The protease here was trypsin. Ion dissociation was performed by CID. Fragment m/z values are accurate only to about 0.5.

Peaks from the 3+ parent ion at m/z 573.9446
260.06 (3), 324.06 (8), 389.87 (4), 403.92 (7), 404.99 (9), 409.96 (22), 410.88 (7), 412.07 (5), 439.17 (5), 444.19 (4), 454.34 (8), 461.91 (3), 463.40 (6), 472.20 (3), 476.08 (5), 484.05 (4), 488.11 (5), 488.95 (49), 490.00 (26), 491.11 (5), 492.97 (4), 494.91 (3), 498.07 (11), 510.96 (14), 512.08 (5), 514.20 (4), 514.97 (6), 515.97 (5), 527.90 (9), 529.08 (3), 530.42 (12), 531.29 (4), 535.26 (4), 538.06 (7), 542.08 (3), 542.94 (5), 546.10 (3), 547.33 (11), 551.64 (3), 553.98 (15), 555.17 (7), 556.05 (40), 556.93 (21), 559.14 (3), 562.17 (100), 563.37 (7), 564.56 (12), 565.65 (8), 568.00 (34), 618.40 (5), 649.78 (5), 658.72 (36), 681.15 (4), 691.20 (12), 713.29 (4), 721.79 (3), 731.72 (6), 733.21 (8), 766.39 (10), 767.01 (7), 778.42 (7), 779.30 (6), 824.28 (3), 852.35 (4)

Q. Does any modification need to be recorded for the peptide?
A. No modification to report.

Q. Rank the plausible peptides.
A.
#1 QEFPTHTTSGSGTELK	99%

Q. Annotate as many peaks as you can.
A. 260.06 y2, 547.33 y5, 691.20 y7, 658.72 y13^2, 404.99 b3, 568.00 parent-18^3

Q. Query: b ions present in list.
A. b3.

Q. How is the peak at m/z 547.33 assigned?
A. The annotation at m/z 547.33 is y5, which stands for the last 5 residues (GTELK), charge 1+.

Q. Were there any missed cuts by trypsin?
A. No, none.